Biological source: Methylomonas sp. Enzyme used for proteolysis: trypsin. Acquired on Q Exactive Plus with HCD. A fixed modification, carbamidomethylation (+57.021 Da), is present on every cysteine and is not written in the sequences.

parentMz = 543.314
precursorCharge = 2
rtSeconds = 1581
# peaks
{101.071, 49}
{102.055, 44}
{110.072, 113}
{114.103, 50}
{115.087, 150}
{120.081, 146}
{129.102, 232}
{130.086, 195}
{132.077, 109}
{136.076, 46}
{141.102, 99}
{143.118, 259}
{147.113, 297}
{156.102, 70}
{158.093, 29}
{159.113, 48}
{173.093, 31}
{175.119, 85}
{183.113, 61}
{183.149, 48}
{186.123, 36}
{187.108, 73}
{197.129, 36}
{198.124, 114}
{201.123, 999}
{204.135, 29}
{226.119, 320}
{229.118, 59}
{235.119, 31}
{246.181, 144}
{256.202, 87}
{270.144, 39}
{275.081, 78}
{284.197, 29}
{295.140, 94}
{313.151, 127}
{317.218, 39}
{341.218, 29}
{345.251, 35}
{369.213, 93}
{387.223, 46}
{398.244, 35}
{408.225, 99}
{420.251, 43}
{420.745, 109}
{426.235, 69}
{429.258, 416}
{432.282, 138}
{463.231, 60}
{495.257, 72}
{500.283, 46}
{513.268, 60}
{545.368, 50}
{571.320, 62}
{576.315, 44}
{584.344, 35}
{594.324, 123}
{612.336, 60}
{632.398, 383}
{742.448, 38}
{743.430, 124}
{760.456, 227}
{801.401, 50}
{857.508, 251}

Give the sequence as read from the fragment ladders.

The precursor has m/z 543.314 and charge 2+, which gives a neutral mass of 1084.613 Da.

Beginning at water plus a proton (19.018), read the y ions from the C-terminus:
y1 147.113: +128.095 = K
y2 246.181: +99.068 = V
y3 345.251: +99.070 = V
y4 432.282: +87.031 = S
y5 545.368: +113.086 = L/I
y6 632.398: +87.030 = S
y7 760.456: +128.058 = Q
y8 857.508: +97.052 = P
From the last y ion to the intact peptide (MH+): 228.11 = maybe D + L/I, or E + V, or M + P; order not shown

These steps get as far as <228.11>PQSLSVVK, leaving the gaps open. Leu and Ile weigh the same, so both are written L.

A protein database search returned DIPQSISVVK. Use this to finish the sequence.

DI weighs 228.111, for the gap of 228.11.
Peptide mass: 1084.613 Da (calculated).

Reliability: 99%
Annotated peaks: 147.113 -> y1, 246.181 -> y2, 345.251 -> y3, 432.282 -> y4, 545.368 -> y5, 632.398 -> y6, 760.456 -> y7, 857.508 -> y8, 429.258 -> y8²⁺, 229.118 -> b2, 129.102 -> y1-H2O, 130.086 -> y1-NH3, 742.448 -> y7-H2O, 743.430 -> y7-NH3, 420.251 -> y8-H2O²⁺, 420.745 -> y8-NH3²⁺, 201.123 -> a2, 159.113 -> internal-SV-CO, 187.108 -> internal-SV, 198.124 -> internal-PQ-CO, 226.119 -> internal-PQ, 295.140 -> internal-PQS-H2O, 313.151 -> internal-PQS, 387.223 -> internal-SISV, 426.235 -> internal-IPQS, 513.268 -> internal-PQSIS, 612.336 -> internal-PQSISV, 101.071 -> imm(Q)